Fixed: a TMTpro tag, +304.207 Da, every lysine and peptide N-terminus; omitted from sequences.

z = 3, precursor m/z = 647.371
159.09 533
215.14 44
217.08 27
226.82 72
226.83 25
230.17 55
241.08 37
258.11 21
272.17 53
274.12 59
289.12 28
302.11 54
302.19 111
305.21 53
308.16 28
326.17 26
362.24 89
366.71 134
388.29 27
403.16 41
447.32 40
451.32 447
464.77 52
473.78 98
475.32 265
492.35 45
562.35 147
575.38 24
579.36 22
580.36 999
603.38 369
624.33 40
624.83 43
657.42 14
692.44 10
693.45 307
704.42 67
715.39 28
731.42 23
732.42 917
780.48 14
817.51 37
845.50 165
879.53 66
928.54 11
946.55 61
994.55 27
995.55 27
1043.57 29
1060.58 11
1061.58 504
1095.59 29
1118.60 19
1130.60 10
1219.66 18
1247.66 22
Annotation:
y1 +K: 451.32
y2 +E: 580.36
y3 +I: 693.45
y4 +W: 879.53
y5 +D: 994.55
y6 +T: 1095.59
b1 +G: 362.24
b2 +L: 475.32
b3 +Q: 603.38
b4 +E: 732.42
b5 +I: 845.50
b6 +T: 946.55
b7 +D: 1061.58
b8 +W: 1247.66
y2-H2O: 562.35
b4-NH3: 715.39
b6-H2O: 928.54
b7-H2O: 1043.57
a2: 447.32
a3: 575.38
a4: 704.42
a5: 817.51
a8: 1219.66
internal IT: 215.14
internal TD: 217.08
internal QE: 258.11
internal DW-CO: 274.12
internal DW: 302.11
internal TDW: 403.16
imm. W: 159.09
whole tag: 305.21
y5 M+1: 995.55
First choice: GLQEITDWIEK
Estimated probability: 99%
Other possibilities: none
Molecular formula: C76[13C]14H144N16[15N]4O26; Theoretical neutral mass: 1939.0912 Da; Matched intensity: 85%; Bonds covered: 10 of 10

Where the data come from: The peptides come from proteins digested with trypsin. The mass spectrometer used for acquisition was Orbitrap Fusion Lumos.